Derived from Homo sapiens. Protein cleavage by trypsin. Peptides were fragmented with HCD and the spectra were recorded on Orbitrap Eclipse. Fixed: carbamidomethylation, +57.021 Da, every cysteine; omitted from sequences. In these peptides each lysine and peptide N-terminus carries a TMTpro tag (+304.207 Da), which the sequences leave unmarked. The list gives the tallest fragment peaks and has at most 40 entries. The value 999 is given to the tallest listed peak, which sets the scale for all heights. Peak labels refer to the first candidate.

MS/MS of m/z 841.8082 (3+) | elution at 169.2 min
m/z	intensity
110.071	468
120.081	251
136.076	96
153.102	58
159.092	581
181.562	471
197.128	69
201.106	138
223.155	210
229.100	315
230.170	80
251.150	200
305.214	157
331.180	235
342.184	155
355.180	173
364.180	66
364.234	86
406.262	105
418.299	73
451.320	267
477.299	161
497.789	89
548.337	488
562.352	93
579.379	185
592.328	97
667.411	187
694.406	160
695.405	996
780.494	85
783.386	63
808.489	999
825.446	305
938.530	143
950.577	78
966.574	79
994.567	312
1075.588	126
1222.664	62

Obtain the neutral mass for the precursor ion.
2522.403 Da = 3 × (m/z − 1.00728).

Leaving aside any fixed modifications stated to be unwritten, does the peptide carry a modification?
No, none.

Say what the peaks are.
110.071 imm(H)
120.081 imm(F)
159.092 imm(W)
201.106 internal-PM-CO
223.155 internal-IH-CO
229.100 internal-PM
251.150 internal-IH
305.214 cleaved tag
342.184 internal-PML
364.234 internal-LIH
406.262 b1
451.320 y1
477.299 b2
548.337 b3
562.352 y2-NH3
579.379 y2
592.328 internal-PMLIH
667.411 a4
694.406 y3
695.405 b4
780.494 a5
808.489 b5
825.446 y4
938.530 y5
966.574 a6
994.567 b6
1075.588 y6
1222.664 b8

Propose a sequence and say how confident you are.
1. TAAFIWPMLIHIMDQK	99%

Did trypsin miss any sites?
Zero missed sites.

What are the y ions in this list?
y1, y2, y3, y4, y5 and y6.

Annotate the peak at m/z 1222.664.
What appears at m/z 1222.664 is b8, namely the first 8 residues (TAAFIWPM), charge 1+.